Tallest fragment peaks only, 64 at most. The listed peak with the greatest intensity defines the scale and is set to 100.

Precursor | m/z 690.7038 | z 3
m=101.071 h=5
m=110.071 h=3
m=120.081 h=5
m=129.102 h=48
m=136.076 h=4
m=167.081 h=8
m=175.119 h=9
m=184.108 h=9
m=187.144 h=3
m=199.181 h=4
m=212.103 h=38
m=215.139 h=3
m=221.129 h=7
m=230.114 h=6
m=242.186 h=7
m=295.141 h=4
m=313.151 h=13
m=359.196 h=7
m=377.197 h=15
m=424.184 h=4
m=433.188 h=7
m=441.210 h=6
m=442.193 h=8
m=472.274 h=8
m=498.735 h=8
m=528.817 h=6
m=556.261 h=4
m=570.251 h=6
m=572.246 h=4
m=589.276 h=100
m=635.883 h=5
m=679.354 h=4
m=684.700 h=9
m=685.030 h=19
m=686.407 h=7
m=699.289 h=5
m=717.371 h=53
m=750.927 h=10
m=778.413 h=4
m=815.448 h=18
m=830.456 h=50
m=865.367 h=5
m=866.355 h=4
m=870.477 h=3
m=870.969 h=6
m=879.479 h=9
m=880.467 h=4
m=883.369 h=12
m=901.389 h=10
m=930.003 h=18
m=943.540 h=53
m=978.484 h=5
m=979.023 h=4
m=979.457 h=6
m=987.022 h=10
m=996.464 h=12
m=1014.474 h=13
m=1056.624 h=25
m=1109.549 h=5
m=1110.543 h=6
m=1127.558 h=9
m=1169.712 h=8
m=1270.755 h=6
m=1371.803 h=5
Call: PNTQEETTLILLKPDCVR - 99%
Mods: none | Chemical formula: C89H152N24O30S | Monoisotopic mass: 2069.0827 Da | Mass error: +3.3 ppm | Explained intensity: 80% | Cleavages seen: 15 of 17 | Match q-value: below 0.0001 | Protein match: nucleoside-diphosphate kinase (Amuc_1580, B2ULL3) | Protein positions: 2-19 | Observed mass: 2069.090 Da | Order taken from the database: P14-D15, C16-V17
Identified fragments: immonium Q at 101.071, y1 at 175.119, a2 at 184.108, internal-TL-CO at 187.144, b2 at 212.103, internal-TL at 215.139, internal-TQ at 230.114, internal-LK at 242.186, y5²⁺ at 295.141, b3 at 313.151, y3 at 377.197, b4-NH3 at 424.184, b4 at 441.210, y8²⁺ at 472.274, y9²⁺ at 528.817, b5 at 570.251, y5-NH3 at 572.246, y5 at 589.276, y11²⁺ at 635.883, prec-H2O³⁺ at 684.700, prec-NH3³⁺ at 685.030, y12²⁺ at 686.407, b6 at 699.289, y6 at 717.371, y13²⁺ at 750.927, y14²⁺ at 815.448, y7 at 830.456, y15-H2O²⁺ at 870.477, y15-NH3²⁺ at 870.969, y15²⁺ at 879.479, b8 at 901.389, y16²⁺ at 930.003, y8 at 943.540, y17²⁺ at 987.022, b9-H2O at 996.464, b9 at 1014.474, y9 at 1056.624, b10-H2O at 1109.549, b10-H2O 13C at 1110.543, b10 at 1127.558, y10 at 1169.712, y11 at 1270.755, y12 at 1371.803

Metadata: The sample was prepared from Akkermansia muciniphila ATCC BAA-835. The sample: strain: MucT (ATCC BAA-835); material: cells; medium: basal medium; treatment: vehicle control; time: 21 h. The protein sample was treated with trypsin for digestion. Acquisition: HCD on Orbitrap Exploris 480.